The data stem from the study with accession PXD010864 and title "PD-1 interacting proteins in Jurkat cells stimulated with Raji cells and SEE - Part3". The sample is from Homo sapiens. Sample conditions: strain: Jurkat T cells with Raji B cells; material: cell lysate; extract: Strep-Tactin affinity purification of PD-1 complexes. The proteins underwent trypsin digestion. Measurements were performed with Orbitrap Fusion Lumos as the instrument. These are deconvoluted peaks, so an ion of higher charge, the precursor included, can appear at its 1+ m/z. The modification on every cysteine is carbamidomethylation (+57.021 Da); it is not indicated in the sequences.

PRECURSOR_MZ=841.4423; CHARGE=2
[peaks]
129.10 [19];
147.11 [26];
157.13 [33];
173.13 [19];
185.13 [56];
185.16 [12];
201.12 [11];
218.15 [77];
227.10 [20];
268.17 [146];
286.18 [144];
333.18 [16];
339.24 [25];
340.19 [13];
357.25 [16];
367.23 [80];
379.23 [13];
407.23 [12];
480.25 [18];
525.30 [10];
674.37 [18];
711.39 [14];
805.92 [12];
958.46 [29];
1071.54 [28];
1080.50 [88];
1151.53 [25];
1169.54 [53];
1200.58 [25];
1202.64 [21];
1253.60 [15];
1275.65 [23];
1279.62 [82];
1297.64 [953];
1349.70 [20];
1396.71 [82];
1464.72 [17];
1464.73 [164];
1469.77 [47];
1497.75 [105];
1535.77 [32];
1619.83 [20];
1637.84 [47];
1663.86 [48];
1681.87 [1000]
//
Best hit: unidentified